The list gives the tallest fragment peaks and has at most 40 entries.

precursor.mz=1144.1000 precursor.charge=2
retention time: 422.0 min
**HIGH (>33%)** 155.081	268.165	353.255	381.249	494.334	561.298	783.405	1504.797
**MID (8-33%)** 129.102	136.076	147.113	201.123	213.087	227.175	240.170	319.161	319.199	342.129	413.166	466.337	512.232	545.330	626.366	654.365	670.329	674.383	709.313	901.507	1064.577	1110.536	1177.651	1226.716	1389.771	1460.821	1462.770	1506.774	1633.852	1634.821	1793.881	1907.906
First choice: PGLLLC(cam)EPTELYNILNQATK
Reliability: 99%
Modified residues: carbamidomethylation on C6
Mass error: -3.3 ppm
Cleavages seen: 13 of 19
Species: Homo sapiens
Matched peaks:
- y_1-H2O, 129.102
- Imm-Y, 136.076
- y_1, 147.113
- b_2, 155.081
- int LL, 227.175
- a_3, 240.170
- b_3, 268.165
- y_3, 319.199
- a_4, 353.255
- b_4, 381.249
- a_5, 466.337
- b_5, 494.334
- y_5, 561.298
- a_6, 626.366
- b_6, 654.365
- y_6, 674.383
- b_7, 783.405
- y_8, 901.507
- y_9, 1064.577
- y_10, 1177.651
- y_13, 1504.797
- y_14, 1633.852
- y_15, 1793.881

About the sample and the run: Species of origin: Homo sapiens. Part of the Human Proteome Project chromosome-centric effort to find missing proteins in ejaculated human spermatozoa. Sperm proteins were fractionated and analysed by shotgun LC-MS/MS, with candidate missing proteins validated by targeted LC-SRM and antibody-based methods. Conditions of this sample: material: ejaculated spermatozoa. Protein digestion was performed with trypsin. Fragment ions were generated by HCD.